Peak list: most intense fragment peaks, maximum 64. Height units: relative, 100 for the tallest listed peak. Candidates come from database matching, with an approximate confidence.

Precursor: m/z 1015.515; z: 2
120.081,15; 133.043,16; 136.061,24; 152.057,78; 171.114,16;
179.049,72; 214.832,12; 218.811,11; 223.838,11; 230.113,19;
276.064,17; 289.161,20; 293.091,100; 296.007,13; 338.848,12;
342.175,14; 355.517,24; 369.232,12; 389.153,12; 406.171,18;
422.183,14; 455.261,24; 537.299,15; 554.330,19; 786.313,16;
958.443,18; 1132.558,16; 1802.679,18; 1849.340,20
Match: AVGNIVTGDDIQTQVILNC(+57.02) (confidence 0.90)
Modified residues: carbamidomethylation on C19
Theoretical neutral mass: 2029.0150 Da
Explained intensity: 51%
Cleavages seen: 7 of 18
Termini: one end was not made by the enzyme
Order not shown by the fragments: A1-V2, G3-N4, T7-I16
Peaks accounted for: 133.043: imm C(cam); 171.114: b2; 179.049: y1; 230.113: QT internal; 276.064: y2-17; 293.091: y2; 342.175: b4; 389.153: y3-17; 406.171: y3; 455.261: b5; 537.299: b6-17; 554.330: b6

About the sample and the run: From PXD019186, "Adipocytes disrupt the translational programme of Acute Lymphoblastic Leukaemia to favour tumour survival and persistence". Source organism: Homo sapiens. Sample details: strain: Nalm-6; material: leukaemia cells isolated from co-culture; health: acute lymphoblastic leukaemia; medium: RPMI 1640 with 10% FBS; extract: phosphopeptides (TiO2 enrichment). Proteolysis was carried out with trypsin. Data were collected on Q Exactive.